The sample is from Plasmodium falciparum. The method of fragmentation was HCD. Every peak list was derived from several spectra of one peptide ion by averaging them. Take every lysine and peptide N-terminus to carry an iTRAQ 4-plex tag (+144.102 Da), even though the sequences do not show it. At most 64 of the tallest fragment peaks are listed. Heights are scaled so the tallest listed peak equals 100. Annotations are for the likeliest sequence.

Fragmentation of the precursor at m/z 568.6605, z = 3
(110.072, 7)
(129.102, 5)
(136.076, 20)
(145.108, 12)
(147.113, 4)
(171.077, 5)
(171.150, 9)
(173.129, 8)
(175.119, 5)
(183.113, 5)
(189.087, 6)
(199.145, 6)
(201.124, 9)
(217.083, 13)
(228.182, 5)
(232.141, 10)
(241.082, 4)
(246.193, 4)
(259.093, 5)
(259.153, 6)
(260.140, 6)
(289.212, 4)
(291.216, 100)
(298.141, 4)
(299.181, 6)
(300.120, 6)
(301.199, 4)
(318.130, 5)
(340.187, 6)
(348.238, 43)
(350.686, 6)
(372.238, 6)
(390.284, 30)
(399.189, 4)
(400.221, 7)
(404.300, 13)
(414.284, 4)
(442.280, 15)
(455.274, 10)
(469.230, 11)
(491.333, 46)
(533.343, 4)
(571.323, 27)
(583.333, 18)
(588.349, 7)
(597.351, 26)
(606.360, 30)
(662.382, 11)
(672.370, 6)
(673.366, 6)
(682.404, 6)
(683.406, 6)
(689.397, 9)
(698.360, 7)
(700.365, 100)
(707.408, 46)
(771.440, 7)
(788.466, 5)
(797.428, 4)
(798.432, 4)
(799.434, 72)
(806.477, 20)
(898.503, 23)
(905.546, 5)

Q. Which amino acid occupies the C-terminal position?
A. It is lysine (K).

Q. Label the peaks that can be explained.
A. y1 = 291.216, y2 = 390.284, y3 = 491.333, y4 = 606.360, y5 = 707.408, y6 = 806.477, y7 = 905.546, b1 = 232.141, b3 = 442.280, b4 = 571.323, b5 = 700.365, b6 = 799.434, b7 = 898.503, y4-18 = 588.349, y5-18 = 689.397, y6-18 = 788.466, a2 = 301.199, a3 = 414.284, a5 = 672.370, a6 = 771.440, internal VV-28 = 171.150, internal VT-28 = 173.129, internal VT-18 = 183.113, internal TD-28 = 189.087, internal VV = 199.145, internal VT = 201.124, internal TD = 217.083, internal EE-18 = 241.082, internal EE = 259.093, internal TDT-18 = 300.120, internal TDT = 318.130, internal PLE = 340.187, internal PLEE = 469.230, intact tag = 145.108

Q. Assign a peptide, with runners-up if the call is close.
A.
- SPLEEVVVTDTVK: 0.99

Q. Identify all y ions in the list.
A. y1, y2, y3, y4, y5, y6 and y7.

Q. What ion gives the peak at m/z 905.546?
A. m/z 905.546, ion y7, the last 7 residues (VVTDTVK), charge 1+.

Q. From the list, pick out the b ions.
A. b1, b3, b4, b5, b6 and b7.